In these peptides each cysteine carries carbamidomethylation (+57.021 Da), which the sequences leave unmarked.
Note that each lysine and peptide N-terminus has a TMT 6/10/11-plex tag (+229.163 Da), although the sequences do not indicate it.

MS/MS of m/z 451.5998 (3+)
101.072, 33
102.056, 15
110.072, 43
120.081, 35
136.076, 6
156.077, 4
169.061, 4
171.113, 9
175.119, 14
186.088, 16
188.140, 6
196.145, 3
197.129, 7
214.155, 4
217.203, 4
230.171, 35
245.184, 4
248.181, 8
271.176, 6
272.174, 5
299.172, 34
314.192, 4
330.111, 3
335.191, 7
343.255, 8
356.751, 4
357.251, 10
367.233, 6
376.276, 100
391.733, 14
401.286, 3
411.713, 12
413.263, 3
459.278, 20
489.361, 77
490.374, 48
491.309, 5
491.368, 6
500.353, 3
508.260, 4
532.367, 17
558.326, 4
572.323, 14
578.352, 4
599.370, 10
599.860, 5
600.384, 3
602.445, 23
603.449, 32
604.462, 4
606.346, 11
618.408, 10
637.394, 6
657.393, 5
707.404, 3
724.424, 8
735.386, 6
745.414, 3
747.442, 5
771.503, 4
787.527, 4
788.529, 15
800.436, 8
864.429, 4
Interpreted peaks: 376.28 -> y(1); 489.36 -> y(2); 245.18 -> y(2)^2; 618.41 -> y(3); 747.44 -> y(4); 459.28 -> b(2); 606.35 -> b(3); 735.39 -> b(4); 864.43 -> b(5); 578.35 -> a(3); 101.07 -> imm Q; 102.06 -> imm E; 120.08 -> imm F; 230.17 -> cleaved tag
First choice: TQFEELK (good)
Modified residues: only the fixed ones | Calculated mass: 1351.7753 Da | Precursor mass error: +1.7 ppm | Bond coverage: 5 of 6 | Observed mass: 1351.778 Da

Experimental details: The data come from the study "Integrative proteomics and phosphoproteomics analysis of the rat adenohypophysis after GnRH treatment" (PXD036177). The sample is from Rattus norvegicus. The sample: material: adenohypophysis; multiplexed conditions: negative control and GnRH (gonadorelin) treated. Proteolysis: trypsin. MS/MS on Q Exactive HF, fragmentation by HCD.